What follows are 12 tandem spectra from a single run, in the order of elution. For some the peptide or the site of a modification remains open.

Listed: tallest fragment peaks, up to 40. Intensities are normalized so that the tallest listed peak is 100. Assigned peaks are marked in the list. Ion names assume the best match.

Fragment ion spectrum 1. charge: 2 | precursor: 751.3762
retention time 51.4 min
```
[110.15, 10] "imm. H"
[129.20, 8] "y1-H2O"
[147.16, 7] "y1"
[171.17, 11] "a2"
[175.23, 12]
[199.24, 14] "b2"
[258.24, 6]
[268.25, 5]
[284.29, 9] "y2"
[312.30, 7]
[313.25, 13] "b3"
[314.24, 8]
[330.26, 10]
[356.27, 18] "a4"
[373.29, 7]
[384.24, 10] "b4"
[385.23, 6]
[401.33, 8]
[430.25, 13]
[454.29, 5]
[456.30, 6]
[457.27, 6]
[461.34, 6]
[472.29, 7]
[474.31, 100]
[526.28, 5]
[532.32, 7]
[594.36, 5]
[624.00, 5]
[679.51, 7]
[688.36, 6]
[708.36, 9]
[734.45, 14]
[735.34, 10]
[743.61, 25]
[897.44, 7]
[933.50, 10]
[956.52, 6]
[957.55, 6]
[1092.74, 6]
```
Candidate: [Delta:H(2)C(2)]-TANAYGC[Carbamidomethyl]ELLVHK
Conf.: tentative

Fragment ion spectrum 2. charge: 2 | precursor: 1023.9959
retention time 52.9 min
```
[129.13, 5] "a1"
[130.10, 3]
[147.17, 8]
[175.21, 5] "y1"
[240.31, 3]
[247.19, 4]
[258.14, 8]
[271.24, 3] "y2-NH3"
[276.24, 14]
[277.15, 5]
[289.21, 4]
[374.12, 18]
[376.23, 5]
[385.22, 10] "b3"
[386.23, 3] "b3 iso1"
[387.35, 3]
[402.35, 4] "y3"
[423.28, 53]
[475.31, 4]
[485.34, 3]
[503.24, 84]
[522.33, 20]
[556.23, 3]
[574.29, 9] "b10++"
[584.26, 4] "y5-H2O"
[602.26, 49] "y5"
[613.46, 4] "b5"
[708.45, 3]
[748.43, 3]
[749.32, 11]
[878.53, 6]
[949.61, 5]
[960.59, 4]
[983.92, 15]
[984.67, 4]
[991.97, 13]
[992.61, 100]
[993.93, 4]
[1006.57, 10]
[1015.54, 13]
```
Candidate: RIDVEGSNEM[Oxidation]GQLAENLR
Conf.: leaning

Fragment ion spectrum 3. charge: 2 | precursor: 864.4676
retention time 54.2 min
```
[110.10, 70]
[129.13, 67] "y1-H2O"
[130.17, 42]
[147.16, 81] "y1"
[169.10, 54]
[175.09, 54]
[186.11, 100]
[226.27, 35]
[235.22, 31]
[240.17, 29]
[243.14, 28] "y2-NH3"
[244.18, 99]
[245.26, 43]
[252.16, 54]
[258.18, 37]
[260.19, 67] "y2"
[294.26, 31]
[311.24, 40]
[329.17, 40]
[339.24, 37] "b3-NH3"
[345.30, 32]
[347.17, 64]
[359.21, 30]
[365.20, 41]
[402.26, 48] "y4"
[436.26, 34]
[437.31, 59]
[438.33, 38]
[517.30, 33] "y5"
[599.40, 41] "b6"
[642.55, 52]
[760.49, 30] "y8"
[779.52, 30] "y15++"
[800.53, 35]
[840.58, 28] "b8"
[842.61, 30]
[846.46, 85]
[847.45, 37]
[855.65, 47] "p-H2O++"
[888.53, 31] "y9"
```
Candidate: GLK[Carbamidomethyl]AGDQIQSGVDAAIK
Conf.: tentative

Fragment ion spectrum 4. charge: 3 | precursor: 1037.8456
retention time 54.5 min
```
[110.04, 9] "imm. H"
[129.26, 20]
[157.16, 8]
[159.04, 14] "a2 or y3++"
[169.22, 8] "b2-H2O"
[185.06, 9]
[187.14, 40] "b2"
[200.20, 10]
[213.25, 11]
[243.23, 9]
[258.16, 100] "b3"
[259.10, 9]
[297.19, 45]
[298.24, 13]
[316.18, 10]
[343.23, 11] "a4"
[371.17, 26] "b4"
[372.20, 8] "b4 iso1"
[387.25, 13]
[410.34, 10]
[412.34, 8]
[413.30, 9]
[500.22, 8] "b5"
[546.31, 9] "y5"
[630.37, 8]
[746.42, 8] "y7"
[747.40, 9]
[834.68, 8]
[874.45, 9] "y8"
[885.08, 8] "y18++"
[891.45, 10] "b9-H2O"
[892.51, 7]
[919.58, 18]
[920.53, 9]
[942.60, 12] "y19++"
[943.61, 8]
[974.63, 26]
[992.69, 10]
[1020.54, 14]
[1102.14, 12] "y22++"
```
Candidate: DAAIEPAQIGYVN[Deamidated]AHGTSTPAGDKAETQAVK
Conf.: leaning

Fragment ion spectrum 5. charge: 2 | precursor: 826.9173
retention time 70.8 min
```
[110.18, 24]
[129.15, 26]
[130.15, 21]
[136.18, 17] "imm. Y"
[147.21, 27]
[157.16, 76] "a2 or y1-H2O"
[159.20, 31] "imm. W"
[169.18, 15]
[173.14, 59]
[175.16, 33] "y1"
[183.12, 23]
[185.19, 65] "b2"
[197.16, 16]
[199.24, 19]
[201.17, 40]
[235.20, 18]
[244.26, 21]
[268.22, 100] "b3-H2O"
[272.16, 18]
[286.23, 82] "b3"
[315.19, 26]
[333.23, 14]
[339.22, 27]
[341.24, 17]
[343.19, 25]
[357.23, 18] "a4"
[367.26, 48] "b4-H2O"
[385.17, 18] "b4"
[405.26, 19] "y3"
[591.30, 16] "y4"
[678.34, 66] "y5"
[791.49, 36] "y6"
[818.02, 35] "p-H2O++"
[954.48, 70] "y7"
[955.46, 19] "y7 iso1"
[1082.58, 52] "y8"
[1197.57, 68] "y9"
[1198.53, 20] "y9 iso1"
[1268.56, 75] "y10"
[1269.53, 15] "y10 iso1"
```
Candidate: AITVAN[Deamidated]QYISWTER
Conf.: fairly confident
Error: -0.3 ppm
From protein: Uncharacterized protein (SPN3US_0054, G5DEE7)

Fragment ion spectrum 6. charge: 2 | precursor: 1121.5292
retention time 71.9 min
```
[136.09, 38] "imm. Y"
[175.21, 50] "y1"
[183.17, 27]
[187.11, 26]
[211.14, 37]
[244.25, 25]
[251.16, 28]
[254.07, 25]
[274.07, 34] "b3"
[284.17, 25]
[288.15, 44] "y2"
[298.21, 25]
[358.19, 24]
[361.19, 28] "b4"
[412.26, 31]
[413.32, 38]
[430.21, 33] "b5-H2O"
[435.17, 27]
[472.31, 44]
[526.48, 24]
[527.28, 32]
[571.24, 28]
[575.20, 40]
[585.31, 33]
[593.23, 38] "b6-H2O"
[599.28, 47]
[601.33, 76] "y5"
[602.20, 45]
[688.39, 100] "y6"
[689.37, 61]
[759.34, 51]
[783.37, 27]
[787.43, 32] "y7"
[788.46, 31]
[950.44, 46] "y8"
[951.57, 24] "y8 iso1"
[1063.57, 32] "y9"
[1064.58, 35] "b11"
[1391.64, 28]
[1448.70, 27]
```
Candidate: SADSSYLAGPDDIYVSPSQ[Deamidated]IR
Conf.: fairly confident
Error: +0.1 ppm

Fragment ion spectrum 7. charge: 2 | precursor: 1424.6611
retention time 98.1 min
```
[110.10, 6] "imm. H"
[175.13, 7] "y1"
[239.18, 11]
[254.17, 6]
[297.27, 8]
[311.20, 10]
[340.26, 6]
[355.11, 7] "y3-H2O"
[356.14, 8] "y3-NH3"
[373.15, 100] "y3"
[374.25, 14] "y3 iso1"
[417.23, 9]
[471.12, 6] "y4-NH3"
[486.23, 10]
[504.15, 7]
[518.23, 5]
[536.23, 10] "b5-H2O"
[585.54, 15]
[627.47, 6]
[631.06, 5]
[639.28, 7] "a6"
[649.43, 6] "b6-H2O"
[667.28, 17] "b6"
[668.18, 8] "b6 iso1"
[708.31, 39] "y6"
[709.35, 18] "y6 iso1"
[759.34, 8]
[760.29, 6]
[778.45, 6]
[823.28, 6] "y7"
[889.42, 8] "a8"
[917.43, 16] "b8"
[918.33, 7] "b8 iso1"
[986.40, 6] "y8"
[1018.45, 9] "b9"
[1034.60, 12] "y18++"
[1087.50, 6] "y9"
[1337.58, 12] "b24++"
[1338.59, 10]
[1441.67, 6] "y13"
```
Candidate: YSSSELIHTWSDLAGLTYDGYDPTR selected as M+1
Conf.: confident

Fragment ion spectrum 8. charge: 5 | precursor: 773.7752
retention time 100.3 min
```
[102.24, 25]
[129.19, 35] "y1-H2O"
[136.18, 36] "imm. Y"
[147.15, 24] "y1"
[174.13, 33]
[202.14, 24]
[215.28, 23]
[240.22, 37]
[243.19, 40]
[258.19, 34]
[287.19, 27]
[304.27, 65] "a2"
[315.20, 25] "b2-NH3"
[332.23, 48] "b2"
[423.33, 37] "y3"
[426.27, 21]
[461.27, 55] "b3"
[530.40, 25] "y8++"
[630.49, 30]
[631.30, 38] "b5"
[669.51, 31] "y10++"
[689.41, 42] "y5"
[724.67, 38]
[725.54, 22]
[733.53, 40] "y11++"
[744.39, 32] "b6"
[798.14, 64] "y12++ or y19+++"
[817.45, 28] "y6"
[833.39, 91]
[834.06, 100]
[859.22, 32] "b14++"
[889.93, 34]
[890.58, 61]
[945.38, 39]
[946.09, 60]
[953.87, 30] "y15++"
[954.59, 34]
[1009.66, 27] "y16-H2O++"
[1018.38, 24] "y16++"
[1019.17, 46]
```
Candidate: W[Dioxidation]LELGLTDEEKQNQLEQLAEQYDELKHEFEK
Conf.: fairly confident
Error: +0.5 ppm

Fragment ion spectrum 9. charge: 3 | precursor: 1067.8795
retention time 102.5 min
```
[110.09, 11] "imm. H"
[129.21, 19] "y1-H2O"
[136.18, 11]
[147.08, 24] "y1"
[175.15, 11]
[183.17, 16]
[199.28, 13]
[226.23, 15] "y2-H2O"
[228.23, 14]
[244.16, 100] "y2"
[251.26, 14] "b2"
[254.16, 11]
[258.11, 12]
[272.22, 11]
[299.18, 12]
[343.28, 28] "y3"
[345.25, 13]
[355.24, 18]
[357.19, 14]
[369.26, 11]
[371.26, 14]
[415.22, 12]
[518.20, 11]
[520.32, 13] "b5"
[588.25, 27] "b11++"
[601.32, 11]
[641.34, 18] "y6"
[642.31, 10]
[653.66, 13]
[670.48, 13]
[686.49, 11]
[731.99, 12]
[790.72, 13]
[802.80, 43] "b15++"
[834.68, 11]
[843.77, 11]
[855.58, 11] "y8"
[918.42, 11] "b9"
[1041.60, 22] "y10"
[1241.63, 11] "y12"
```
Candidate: HIGPDAAQQQEMLNAVGAESLN[Deamidated]ALTGQIVPK
Conf.: fairly confident
Error: +1.0 ppm

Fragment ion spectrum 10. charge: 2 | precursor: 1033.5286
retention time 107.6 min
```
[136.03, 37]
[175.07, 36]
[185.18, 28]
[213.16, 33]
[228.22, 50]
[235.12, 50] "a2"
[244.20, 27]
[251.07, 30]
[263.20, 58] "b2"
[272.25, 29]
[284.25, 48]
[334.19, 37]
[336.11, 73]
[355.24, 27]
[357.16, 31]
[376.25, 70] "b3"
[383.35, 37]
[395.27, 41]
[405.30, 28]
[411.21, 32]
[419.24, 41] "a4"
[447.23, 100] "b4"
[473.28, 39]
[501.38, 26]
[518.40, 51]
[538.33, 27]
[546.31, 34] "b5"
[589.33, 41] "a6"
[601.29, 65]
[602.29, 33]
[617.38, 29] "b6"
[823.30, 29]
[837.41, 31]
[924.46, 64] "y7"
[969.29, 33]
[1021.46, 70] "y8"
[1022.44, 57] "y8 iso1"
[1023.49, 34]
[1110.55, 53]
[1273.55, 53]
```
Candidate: YVLAVAADQ[Deamidated]LPLFDELC[Carbamidomethyl]K
Conf.: leaning

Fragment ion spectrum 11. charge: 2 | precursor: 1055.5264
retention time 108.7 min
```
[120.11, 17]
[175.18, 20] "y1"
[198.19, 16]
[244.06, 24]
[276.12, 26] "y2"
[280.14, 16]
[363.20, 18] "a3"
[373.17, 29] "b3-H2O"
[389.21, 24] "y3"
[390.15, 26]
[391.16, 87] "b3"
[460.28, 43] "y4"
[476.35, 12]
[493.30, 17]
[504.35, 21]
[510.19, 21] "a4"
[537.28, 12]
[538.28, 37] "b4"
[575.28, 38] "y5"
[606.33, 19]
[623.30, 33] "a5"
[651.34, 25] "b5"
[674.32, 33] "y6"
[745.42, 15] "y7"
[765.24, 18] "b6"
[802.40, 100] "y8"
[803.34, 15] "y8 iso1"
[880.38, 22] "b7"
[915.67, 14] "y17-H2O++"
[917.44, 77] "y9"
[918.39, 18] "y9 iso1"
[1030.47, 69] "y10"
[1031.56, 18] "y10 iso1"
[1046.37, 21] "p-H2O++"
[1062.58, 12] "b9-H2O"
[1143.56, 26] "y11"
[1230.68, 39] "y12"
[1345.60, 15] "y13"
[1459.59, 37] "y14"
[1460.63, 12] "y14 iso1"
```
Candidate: FN[Deamidated]QFINDSLLDGAVDALTR
Conf.: leaning
Lower-ranked matches: FNQ[Deamidated]FINDSLLDGAVDALTR (doubtful)
Localization is not certain.

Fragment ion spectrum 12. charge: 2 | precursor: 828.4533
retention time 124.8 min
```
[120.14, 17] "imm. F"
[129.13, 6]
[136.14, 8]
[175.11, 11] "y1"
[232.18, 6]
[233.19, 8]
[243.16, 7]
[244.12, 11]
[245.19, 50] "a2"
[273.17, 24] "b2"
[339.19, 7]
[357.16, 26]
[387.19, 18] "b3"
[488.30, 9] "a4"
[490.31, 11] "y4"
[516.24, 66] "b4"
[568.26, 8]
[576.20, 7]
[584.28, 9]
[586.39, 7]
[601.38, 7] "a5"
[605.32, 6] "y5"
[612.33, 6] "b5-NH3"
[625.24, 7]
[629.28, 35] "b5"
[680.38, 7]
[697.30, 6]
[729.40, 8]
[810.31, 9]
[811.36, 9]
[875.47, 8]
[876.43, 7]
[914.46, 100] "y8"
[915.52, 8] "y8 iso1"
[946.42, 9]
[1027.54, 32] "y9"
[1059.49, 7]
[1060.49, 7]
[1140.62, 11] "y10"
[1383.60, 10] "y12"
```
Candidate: [Delta:H(2)C(2)]-FVNELLPVIDSLDR
Conf.: fairly confident
Error: -0.6 ppm

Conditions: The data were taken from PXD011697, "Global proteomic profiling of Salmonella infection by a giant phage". The sample material stems from Salmonella phage SPN3US. Proteolytic enzyme: trypsin. Recorded on Orbitrap Fusion Lumos. Low-resolution MS/MS; allow 0.5 m/z on fragment masses.